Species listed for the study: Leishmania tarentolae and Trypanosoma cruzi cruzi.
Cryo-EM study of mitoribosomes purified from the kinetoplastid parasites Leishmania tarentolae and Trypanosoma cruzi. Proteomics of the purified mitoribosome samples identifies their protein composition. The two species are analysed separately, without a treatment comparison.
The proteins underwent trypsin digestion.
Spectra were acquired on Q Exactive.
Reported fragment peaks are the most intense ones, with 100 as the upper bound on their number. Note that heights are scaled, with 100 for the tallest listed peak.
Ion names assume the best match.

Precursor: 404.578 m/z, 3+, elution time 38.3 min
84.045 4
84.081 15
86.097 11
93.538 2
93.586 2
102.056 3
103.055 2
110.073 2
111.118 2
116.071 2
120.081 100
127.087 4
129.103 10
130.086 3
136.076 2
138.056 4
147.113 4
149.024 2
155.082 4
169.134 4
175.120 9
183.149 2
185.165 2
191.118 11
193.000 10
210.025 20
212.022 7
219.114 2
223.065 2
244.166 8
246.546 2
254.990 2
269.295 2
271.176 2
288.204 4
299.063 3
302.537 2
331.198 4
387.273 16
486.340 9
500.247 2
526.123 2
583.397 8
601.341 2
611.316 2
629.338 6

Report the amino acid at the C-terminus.
Arginine, i.e. R.

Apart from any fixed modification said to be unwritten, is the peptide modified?
No, none to report.

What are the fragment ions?
- imm(E-18), 84.045
- imm(K-17), 84.081
- imm(L/I), 86.097
- imm(E), 102.056
- y1, 175.120
- y2-17, 271.176
- y2, 288.204
- y3, 387.273
- y4, 486.340
- y5, 583.397
- a6, 601.341
- b6, 629.338

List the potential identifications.
KRGETGPVVLR (almost certain)

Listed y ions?
y1, y2, y3, y4 and y5.